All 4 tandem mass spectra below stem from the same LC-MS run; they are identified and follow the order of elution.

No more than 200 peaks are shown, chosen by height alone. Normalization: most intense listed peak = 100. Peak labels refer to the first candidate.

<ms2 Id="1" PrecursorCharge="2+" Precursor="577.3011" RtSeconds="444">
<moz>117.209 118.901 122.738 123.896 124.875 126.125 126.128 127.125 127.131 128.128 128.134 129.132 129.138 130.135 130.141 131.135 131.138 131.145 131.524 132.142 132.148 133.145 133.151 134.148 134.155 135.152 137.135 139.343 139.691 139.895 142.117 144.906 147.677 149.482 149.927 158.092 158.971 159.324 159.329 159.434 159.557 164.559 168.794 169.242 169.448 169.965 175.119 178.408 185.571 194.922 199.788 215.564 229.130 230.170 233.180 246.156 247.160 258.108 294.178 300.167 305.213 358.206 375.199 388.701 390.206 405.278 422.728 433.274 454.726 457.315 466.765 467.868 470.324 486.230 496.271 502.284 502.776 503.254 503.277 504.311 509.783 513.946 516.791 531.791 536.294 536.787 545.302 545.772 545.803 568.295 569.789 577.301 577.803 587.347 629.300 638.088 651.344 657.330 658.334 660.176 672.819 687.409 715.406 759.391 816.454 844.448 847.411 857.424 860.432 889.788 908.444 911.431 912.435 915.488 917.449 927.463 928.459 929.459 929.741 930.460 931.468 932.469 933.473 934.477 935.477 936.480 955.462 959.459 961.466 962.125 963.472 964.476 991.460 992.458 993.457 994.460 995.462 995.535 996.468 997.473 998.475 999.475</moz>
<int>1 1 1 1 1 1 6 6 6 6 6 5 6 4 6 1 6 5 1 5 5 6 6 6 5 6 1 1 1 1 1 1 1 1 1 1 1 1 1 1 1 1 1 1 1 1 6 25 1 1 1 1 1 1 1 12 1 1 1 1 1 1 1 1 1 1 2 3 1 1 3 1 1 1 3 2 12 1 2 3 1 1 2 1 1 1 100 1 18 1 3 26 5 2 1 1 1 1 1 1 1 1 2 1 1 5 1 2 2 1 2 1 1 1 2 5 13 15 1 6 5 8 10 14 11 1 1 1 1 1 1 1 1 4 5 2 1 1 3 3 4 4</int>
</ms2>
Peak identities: y1 175.119, y2 246.156, y3 375.199, y4 503.254, b1 433.274, b2 504.311, b3 651.344, b5 908.444, y1-17 158.092, y2-17 229.130, y4-17 486.230, y6-64 657.330, b3-64 587.347, b4-64 715.406, b5-64 844.448, b6-64 915.488, b6-18 961.466, a1 405.278, precursor-64^2 545.302, precursor-18^2 568.295, precursor^2 577.301, tag ion 305.213, reporter ion 126.125, reporter ion 126.128, reporter ion 127.125, reporter ion 127.131, reporter ion 128.128, reporter ion 128.134, reporter ion 129.132, reporter ion 129.138, reporter ion 130.135, reporter ion 130.141, reporter ion 131.135, reporter ion 131.138, reporter ion 131.145, reporter ion 132.142, reporter ion 132.148, reporter ion 133.145, reporter ion 133.151, reporter ion 134.148, reporter ion 134.155, reporter ion 135.152, y2 iso1 247.160, precursor-64^2 iso1 545.803, precursor^2 iso1 577.803, y6-64 iso1 658.334
Likeliest peptide: [+304.2071]-QAM[+15.9949]QEAR
Match confidence: 90%

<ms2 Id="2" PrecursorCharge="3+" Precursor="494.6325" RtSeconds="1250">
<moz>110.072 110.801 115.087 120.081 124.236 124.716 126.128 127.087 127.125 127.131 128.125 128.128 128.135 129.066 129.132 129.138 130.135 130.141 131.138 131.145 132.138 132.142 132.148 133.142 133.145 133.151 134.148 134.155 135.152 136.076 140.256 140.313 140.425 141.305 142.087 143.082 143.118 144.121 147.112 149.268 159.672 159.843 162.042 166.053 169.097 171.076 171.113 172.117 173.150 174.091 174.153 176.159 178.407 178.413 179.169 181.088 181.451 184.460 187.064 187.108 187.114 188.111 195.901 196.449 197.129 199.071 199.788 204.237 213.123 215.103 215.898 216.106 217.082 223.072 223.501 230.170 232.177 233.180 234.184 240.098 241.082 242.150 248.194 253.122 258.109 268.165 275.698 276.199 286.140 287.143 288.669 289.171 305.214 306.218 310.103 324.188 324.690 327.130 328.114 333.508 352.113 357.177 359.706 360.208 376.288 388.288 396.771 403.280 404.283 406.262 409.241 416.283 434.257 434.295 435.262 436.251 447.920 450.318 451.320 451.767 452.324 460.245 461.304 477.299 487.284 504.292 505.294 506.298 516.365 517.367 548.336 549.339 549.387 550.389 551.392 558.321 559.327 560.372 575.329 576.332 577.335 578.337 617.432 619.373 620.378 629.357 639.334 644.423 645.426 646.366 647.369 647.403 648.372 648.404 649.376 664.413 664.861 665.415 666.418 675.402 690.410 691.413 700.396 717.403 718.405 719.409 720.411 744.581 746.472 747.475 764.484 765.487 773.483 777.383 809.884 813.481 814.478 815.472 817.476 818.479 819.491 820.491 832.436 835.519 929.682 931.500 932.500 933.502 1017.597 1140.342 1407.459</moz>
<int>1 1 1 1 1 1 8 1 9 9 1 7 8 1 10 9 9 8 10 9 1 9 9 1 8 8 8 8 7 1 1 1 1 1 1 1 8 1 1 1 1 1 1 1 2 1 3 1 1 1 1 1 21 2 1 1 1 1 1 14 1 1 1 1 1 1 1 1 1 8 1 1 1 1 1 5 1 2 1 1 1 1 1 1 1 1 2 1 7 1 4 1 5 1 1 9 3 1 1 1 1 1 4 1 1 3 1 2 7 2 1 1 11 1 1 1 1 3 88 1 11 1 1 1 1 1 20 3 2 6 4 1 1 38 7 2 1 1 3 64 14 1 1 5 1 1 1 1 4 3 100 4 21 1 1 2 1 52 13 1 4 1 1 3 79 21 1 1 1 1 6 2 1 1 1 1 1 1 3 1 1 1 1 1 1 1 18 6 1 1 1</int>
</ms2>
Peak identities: y1 451.320, y2 550.389, y2^2 275.698, y3 665.415, y4 764.484, y5 835.519, b1 434.257, b2 505.294, b3 576.332, b4 647.369, b5 718.405, b6 817.476, b7 932.500, y1-17 434.295, y3-18 647.403, y4-18 746.472, b2-18 487.284, b3-18 558.321, b4-18 629.357, b5-18 700.396, a1 406.262, a2 477.299, a3 548.336, a4 619.373, a5 690.410, int(AA-28) 115.087, int(AA) 143.082, int(AV-28) 143.118, int(AV) 171.113, int(VD-28) 187.108, int(VD) 215.103, int(AAV) 242.150, int(AVD) 286.140, int(AAVD) 357.177, tag ion 305.214, reporter ion 126.128, reporter ion 127.125, reporter ion 127.131, reporter ion 128.125, reporter ion 128.128, reporter ion 128.135, reporter ion 129.132, reporter ion 129.138, reporter ion 130.135, reporter ion 130.141, reporter ion 131.138, reporter ion 131.145, reporter ion 132.138, reporter ion 132.142, reporter ion 132.148, reporter ion 133.142, reporter ion 133.145, reporter ion 133.151, reporter ion 134.148, reporter ion 134.155, reporter ion 135.152, int(AV-28) iso1 144.121, int(AV) iso1 172.117, int(VD-28) iso1 188.111, int(VD) iso1 216.106, y2^2 iso1 276.199, int(AVD) iso1 287.143, tag ion iso1 306.218, b1 iso1 435.262, y1 iso1 452.324, b2 iso1 506.298, a3 iso1 549.339, y2 iso1 551.392, b3-18 iso1 559.327, b3 iso1 577.335, b3 iso2 578.337, a4 iso1 620.378, b4 iso1 648.372, y3-18 iso1 648.404, b4 iso2 649.376, y3 iso1 666.418, a5 iso1 691.413, b5 iso1 719.409, b5 iso2 720.411, y4-18 iso1 747.475, y4 iso1 765.487, b6 iso1 818.479, b7 iso1 933.502
Likeliest peptide: [+304.2071]-EAAAAVDVK[+304.2071]
Match confidence: 99%

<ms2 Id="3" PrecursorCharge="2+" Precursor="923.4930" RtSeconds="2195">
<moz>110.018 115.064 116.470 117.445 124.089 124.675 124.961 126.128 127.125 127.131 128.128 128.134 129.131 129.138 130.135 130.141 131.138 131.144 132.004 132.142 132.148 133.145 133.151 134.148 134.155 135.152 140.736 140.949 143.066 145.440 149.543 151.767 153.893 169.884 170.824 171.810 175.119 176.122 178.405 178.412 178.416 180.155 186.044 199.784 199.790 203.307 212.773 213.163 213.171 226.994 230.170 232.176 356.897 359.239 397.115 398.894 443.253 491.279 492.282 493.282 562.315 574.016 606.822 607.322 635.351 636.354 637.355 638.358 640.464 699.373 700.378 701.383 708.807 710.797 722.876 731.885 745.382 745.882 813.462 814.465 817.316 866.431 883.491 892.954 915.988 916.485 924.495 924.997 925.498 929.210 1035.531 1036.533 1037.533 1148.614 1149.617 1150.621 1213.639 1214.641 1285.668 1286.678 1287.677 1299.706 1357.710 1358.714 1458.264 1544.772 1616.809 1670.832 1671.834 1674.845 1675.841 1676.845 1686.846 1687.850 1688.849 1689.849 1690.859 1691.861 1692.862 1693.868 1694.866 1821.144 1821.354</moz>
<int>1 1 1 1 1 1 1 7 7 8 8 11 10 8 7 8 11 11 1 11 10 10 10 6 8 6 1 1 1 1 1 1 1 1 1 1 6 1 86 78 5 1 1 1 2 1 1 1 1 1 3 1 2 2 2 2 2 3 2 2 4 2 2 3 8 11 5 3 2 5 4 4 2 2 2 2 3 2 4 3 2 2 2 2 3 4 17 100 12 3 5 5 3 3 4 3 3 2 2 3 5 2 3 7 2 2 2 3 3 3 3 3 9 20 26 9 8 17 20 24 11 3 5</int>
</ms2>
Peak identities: y1 175.119, y3 359.239, y5 635.351, b2 491.279, b3 562.315, b4 699.373, b6 883.491, b10 1358.714, reporter ion 126.128, reporter ion 127.125, reporter ion 127.131, reporter ion 128.128, reporter ion 128.134, reporter ion 129.131, reporter ion 129.138, reporter ion 130.135, reporter ion 130.141, reporter ion 131.138, reporter ion 131.144, reporter ion 132.142, reporter ion 132.148, reporter ion 133.145, reporter ion 133.151, reporter ion 134.148, reporter ion 134.155, reporter ion 135.152, y1 iso1 176.122, b4 iso1 700.378, b4 iso2 701.383
Likeliest peptide: [+304.2071]-GEAHLAVNDFELAR
Match confidence: 90%

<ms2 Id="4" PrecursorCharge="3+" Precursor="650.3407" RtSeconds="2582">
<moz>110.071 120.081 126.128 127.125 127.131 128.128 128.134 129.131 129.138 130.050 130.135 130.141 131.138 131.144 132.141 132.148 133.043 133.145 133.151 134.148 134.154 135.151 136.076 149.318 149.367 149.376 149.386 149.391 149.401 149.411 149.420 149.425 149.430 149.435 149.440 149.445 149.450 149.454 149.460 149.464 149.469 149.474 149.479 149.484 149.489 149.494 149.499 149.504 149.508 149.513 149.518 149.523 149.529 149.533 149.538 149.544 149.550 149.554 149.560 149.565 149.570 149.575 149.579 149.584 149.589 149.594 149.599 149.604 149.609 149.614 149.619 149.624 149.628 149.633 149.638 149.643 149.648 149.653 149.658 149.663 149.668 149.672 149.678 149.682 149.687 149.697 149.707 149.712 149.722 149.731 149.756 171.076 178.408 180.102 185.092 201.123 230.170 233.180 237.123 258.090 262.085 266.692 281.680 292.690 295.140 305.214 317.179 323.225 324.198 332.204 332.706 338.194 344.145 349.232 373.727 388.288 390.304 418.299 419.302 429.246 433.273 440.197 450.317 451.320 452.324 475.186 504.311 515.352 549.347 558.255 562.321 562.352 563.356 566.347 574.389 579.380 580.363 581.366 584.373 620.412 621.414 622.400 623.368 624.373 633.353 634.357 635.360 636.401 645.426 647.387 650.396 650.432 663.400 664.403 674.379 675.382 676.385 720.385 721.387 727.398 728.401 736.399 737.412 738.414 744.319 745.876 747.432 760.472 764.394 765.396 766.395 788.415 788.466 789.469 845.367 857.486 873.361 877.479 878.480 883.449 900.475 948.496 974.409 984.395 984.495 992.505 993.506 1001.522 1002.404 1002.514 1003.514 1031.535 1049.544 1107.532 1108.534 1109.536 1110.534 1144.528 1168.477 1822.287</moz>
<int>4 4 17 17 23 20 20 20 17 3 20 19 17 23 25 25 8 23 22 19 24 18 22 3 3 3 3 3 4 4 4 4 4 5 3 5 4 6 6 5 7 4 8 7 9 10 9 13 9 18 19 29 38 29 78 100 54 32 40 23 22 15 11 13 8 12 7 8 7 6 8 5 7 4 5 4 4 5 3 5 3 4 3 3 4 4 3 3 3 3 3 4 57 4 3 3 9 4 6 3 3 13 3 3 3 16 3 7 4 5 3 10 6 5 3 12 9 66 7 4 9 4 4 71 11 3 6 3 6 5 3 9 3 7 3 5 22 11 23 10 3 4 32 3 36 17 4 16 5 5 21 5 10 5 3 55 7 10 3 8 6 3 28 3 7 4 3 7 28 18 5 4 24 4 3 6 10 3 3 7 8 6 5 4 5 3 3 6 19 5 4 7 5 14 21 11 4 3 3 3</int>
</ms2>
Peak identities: y1 451.320, y2 566.347, y3 623.368, y4 737.412, y5 900.475, y6 1001.522, b1 418.299, b2 515.352, b3 675.382, b4 788.466, b5 948.496, b6 1049.544, y4-17 720.385, y5-17 883.449, y6-17 984.495, y7-17 1144.528, b6-18 1031.535, a1 390.304, a3 647.387, a4 760.472, imm(C(cam)) 133.043, imm(Y) 136.076, tag ion 305.214, reporter ion 126.128, reporter ion 127.125, reporter ion 127.131, reporter ion 128.128, reporter ion 128.134, reporter ion 129.131, reporter ion 129.138, reporter ion 130.135, reporter ion 130.141, reporter ion 131.138, reporter ion 131.144, reporter ion 132.141, reporter ion 132.148, reporter ion 133.145, reporter ion 133.151, reporter ion 134.148, reporter ion 134.154, reporter ion 135.151, b1 iso1 419.302, y1 iso1 452.324, y3 iso1 624.373, b3 iso1 676.385, y4-17 iso1 721.387, y4 iso1 738.414, b4 iso1 789.469
Likeliest peptide: [+304.2071]-LPC[+57.0215]IC[+57.0215]TYNGDK[+304.2071]
Match confidence: 99%

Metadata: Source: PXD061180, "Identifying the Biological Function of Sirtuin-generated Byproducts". Organism: Homo sapiens. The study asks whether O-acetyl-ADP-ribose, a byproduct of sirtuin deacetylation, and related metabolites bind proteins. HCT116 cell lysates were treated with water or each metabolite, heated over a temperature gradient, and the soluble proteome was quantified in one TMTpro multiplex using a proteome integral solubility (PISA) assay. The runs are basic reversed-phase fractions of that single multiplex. Recorded for this sample: strain: HCT116; material: cell lysate; extract: soluble fraction after 48-58 °C heat gradient; multiplexed treatments: water control, O-acetyl-ADP-ribose, ADP-ribose, nicotinamide, NAD, AMP (1 mM each). Enzyme: trypsin. The peptide ions were fragmented by HCD; the mass spectrometer was Orbitrap Fusion Lumos.